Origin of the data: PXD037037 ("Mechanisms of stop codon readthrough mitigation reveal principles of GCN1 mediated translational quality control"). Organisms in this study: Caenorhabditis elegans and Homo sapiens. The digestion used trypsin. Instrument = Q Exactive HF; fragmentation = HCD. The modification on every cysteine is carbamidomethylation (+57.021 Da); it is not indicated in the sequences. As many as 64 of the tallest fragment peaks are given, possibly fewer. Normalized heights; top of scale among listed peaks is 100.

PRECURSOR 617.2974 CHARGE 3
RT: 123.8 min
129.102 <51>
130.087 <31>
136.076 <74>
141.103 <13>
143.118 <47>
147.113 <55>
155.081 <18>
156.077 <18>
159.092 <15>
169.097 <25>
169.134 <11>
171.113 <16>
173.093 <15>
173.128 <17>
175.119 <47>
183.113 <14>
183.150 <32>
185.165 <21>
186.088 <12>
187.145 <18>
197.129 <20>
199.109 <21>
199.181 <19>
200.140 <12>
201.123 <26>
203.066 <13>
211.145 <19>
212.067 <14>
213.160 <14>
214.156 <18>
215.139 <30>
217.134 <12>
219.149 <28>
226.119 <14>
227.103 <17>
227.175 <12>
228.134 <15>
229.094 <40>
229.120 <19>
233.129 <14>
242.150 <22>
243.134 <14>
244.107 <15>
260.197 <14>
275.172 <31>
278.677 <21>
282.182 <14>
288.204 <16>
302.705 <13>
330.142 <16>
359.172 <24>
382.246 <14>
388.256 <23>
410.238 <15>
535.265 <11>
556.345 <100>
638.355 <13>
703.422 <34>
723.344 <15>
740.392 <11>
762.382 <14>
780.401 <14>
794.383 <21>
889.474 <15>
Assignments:
| m/z | ion |
|---|---|
| 147.113 | y1 +K |
| 275.172 | y3 +GA |
| 388.256 | y4 +L |
| 556.345 | y6 +PA |
| 278.677 | y6^2 |
| 703.422 | y7 +F |
| 889.474 | y9 +DA |
| 229.094 | b2 +NN |
| 330.142 | b3 +T |
| 129.102 | y1-18 |
| 130.087 | y1-17 |
| 200.140 | y2-18 |
| 201.123 | y2-17 |
| 212.067 | b2-17 |
| 242.150 | ALG internal |
| 282.182 | PAL internal |
| 359.172 | PFN internal |
| 410.238 | PALGA internal |
What it could be:
1) NNTPFNASDDAFPALGAK (prob. 0.90)
Formula: C81H120N22O28
Explained intensity: 38%
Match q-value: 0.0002
Protein: Hyaluronan/mRNA-binding protein domain-containing protein (vig-1, H2KYR1)
Position in protein: 361-378
Organism: Caenorhabditis elegans
Measured neutral mass: 1848.870 Da